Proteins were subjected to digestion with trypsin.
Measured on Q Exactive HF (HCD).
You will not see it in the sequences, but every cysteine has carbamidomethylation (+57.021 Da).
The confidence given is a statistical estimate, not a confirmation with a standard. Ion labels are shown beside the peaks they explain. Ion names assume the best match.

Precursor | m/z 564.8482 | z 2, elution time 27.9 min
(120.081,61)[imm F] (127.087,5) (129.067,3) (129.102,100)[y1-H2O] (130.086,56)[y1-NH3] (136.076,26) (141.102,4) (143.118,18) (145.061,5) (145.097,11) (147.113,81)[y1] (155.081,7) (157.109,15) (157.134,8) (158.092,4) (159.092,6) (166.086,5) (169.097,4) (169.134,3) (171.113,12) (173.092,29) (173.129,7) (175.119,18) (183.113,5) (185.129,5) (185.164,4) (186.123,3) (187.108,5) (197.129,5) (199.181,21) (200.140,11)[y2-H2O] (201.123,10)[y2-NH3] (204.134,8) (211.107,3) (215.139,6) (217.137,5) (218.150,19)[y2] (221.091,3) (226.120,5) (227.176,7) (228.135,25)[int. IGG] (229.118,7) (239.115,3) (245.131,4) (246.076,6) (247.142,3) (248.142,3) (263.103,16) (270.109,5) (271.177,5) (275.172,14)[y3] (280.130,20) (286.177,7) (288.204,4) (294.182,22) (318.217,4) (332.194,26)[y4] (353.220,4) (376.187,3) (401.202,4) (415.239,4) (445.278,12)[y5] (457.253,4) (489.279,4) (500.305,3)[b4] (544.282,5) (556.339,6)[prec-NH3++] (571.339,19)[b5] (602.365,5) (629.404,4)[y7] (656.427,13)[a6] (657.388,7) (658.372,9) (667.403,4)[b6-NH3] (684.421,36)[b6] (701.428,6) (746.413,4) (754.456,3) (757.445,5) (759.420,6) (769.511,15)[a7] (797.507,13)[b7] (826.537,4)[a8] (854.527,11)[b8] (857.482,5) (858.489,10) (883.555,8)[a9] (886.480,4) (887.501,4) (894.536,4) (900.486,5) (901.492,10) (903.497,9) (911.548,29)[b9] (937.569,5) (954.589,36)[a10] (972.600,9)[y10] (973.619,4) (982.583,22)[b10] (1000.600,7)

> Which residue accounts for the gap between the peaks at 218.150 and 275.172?
Observed difference: 57.022. Matching residue: glycine (G). Residue mass: 57.021.

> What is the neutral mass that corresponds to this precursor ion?
The m/z less the proton mass (1.00728), all multiplied by 2, is 1127.682 Da.

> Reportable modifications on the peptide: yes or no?
None.

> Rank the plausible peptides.
RPFVAIIGGAK (near certain, 99%)

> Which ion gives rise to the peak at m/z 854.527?
The ion b8 accounts for m/z 854.527: the first 8 residues (RPFVAIIG), charge 1+.

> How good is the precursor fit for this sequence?
The m/z calculates to 564.8480, so the error is +0.3 ppm.

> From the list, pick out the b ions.
b4, b5, b6, b7, b8, b9 and b10.